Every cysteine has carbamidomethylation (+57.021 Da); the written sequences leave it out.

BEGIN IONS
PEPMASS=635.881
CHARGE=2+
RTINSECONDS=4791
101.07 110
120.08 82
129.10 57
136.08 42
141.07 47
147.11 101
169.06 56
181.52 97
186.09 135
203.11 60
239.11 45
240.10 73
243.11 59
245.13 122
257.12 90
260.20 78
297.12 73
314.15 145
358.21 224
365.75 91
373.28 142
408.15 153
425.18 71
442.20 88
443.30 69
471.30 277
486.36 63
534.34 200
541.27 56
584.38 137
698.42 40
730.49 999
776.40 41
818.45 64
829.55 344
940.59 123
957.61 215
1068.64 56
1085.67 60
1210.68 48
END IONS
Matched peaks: 147.11 (y1), 260.20 (y2), 373.28 (y3), 486.36 (y4), 730.49 (y6), 365.75 (y6(2+)), 829.55 (y7), 957.61 (y8), 1085.67 (y9), 186.09 (b2), 314.15 (b3), 442.20 (b4), 541.27 (b5), 129.10 (y1-H2O), 940.59 (y8-NH3), 1068.64 (y9-NH3), 169.06 (b2-NH3), 297.12 (b3-NH3), 425.18 (b4-NH3), 243.11 (int NQ), 245.13 (int PF), 257.12 (int QQ), 358.21 (int PFI), 471.30 (int PFIL), 584.38 (int PFILI), 101.07 (immonium Q), 120.08 (immonium F)
Rank 1: ANQQVPFILIK
Estimated confidence: firm, 99%
Formula: C60H99N15O15; Share of listed intensity explained: 81%; Bonds covered: 8 of 10; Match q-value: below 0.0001; Organism: Toxoplasma gondii; Observed mass: 1269.747 Da; Residues the ladder does not order: A1-N2, P6-F7

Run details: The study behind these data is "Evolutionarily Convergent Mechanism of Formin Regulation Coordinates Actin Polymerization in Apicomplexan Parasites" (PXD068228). Derived from Toxoplasma gondii ME49. Sample conditions: strain: ME49; extract: in-gel tryptic digest. Proteins were cut into peptides with trypsin. Instrument used: Orbitrap Eclipse.